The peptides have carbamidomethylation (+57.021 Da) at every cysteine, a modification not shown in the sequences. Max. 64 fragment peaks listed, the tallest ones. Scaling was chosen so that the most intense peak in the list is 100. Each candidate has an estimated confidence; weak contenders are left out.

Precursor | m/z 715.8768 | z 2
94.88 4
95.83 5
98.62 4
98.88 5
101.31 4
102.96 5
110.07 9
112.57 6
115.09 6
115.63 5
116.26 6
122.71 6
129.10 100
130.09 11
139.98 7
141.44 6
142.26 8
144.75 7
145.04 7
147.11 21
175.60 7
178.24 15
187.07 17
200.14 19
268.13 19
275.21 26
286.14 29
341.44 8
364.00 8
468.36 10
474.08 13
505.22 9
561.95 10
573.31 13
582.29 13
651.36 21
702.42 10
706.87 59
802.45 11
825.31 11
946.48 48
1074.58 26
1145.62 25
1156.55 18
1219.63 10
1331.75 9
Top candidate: EGVAKDEAENLKK
Confidence: secure, 99%
Mods: none
Elemental formula: C60H103N17O23
Calculated mass: 1429.7413 Da
Error: -1.6 ppm
Intensity explained: 68%
Bond coverage: 8 of 12
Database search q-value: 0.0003
Source protein: Large ribosomal subunit protein bL12 (rplL, A0A0S3UJD0)
Residues: 102-114
Species: Prevotella intermedia
Stretches of unproven order: D6-E7, A8-L11
Fragment assignments:
  129.10 y1-18
  130.09 y1-17
  147.11 y1
  187.07 b2
  200.14 internal AK
  268.13 b3-18
  275.21 y2
  286.14 b3
  573.31 y10^2
  582.29 b6-18
  651.36 y12^2
  702.42 y6
  706.87 precursor-18^2
  946.48 y8
  1074.58 y9
  1145.62 y10
  1156.55 b11

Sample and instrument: Material from Prevotella intermedia ATCC 25611 = DSM 20706 was analysed. Experimental condition: strain: ATCC 25611; medium: brain-heart infusion and tryptic soy broth with hemin, vitamin K and cysteine; time: 24 h growth. The digest was prepared with trypsin. The instrument in this experiment was Orbitrap Fusion Lumos.